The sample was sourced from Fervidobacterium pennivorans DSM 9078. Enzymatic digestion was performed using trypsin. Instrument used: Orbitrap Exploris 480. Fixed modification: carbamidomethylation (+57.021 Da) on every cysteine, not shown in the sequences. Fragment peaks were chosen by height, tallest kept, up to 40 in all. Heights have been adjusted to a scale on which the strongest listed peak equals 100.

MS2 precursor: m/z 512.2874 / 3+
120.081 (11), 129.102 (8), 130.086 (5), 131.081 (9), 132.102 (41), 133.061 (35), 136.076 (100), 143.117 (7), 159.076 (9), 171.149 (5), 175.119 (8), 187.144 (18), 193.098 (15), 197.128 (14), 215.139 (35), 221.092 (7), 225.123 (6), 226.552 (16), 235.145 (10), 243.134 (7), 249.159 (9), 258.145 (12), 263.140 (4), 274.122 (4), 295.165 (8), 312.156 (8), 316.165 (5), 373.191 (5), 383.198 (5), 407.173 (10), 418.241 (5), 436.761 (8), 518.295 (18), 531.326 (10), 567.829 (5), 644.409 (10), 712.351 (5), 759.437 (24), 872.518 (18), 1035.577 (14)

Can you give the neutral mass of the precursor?
1533.840 Da [(m/z − 1.00728) × 3].

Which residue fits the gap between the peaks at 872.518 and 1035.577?
That is a gap of 163.059, so it matches tyrosine (Y) (residue mass 163.063).

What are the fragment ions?
175.119 = y(1) +R; 418.241 = y(3) +KD; 531.326 = y(4) +L; 644.409 = y(5) +I; 759.437 = y(6) +D; 872.518 = y(7) +L; 436.761 = y(7)++; 1035.577 = y(8) +Y; 518.295 = y(8)++; 567.829 = y(9)++ +V; 243.134 = b(2) +EL; 225.123 = b(2)-H2O; 312.156 = b(3)-H2O; 215.139 = a(2); 131.081 = int. SA-CO; 159.076 = int. SA; 235.145 = int. VY-CO; 258.145 = int. SAV; 263.140 = int. VY; 136.076 = imm Y

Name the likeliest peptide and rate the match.
ELSAVYLDILKDR
Estimated probability: 99%

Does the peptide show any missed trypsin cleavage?
No cut occurred after K11, so the count is 1.

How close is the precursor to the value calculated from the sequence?
Theoretical m/z 512.2874; mass error +0.1 ppm.

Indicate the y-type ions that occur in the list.
y1, y3, y4, y5, y6, y7, y8 and y9.